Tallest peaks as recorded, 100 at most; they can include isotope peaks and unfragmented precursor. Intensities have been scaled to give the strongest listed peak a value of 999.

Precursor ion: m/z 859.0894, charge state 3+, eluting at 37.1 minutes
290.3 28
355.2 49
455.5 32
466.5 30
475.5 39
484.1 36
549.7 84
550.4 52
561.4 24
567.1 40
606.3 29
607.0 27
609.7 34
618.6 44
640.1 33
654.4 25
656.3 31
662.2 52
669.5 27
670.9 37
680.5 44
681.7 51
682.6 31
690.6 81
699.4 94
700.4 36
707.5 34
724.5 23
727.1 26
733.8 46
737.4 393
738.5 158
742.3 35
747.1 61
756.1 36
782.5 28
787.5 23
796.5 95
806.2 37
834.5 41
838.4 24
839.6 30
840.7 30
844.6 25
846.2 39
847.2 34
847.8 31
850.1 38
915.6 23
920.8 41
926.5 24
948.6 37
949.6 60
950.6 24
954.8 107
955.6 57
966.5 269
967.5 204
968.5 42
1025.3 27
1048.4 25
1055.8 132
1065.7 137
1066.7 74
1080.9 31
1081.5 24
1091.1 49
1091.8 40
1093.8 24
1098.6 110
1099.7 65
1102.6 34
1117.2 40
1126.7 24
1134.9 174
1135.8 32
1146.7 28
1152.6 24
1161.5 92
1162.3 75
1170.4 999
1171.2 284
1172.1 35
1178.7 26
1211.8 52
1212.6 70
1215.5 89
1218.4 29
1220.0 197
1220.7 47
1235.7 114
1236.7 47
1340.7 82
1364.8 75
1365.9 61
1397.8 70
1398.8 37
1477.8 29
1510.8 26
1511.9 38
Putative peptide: HVASATTGGGQMLEGLVNDGPEVAHK - 99%
Modified residues: none
Calculated mass: 2574.2496 Da
Precursor error: -1.3 ppm
Matched intensity: 59%
Bonds covered: 18 of 25
Species: Trypanosoma brucei
Observed mass: 2574.246 Da
Specificity: one end was not made by the enzyme
Peaks accounted for: 355.2 (y3) | 680.5 (y6) | 737.4 (y7) | 966.5 (y9) | 1065.7 (y10) | 1178.7 (y11) | 1235.7 (y12) | 1364.8 (y13) | 1477.8 (y14) | 954.8 (y19 2+) | 1055.8 (y21 2+) | 1091.1 (y22 2+) | 1134.9 (y23 2+) | 1170.4 (y24 2+) | 1220.0 (y25 2+) | 782.5 (b9) | 1098.6 (b12) | 549.7 (b12 2+) | 1211.8 (b13) | 1340.7 (b14) | 670.9 (b14 2+) | 1397.8 (b15) | 699.4 (b15 2+) | 1510.8 (b16) | 1146.7 (b24 2+) | 1215.5 (b25 2+) | 834.5 (y8-H2O) | 1081.5 (b12-NH3) | 690.6 (b15-H2O 2+) | 738.5 (y7 13C) | 1066.7 (y10 13C) | 1099.7 (b12 13C) | 1236.7 (y12 13C) | 1365.9 (y13 13C) | 1398.8 (b15 13C)

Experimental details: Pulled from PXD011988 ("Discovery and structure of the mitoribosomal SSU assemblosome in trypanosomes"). Organism: Trypanosoma brucei brucei TREU927. Sample details: strain: TREU927; material: affinity-purified mitoribosomal small subunit assembly intermediate. Protease: trypsin. The measurements were made on LTQ Orbitrap Elite. Fragment tolerance: 0.5 m/z.